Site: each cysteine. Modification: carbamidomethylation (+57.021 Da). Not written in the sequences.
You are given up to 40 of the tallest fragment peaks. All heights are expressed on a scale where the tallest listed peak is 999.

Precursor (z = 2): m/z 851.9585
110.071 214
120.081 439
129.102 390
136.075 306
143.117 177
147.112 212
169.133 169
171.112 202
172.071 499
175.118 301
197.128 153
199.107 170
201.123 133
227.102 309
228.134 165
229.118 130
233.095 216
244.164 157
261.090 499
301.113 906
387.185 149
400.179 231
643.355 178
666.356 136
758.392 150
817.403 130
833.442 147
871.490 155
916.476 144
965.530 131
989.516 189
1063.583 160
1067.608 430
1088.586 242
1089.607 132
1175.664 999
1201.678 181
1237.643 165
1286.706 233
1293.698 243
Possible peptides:
1. NGEVQPLTTGEFAVLK (probable)
Monoisotopic mass: 1701.8938 Da | Mass error: +5.1 ppm | Cleavages seen: 6 of 15 | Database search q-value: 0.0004 | Precursor neutral mass: 1701.902 Da | Order not fixed by the main ion series: N1-G2, P6-L7, T8-L15
Marked peaks:
147.112,y1 +K
965.530,y9
1175.664,y11 +PL
172.071,b2 +NG
301.113,b3 +E
400.179,b4 +V
129.102,y1-H2O
1286.706,y12-NH3
643.355,y12-H2O++
120.081,F immonium

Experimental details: Conditions of this sample: organism: human gut metagenome; material: feces (ex vivo cultured gut microbiota). Enzyme: trypsin. The instrument in this experiment was Orbitrap Exploris 480; ions were fragmented by HCD.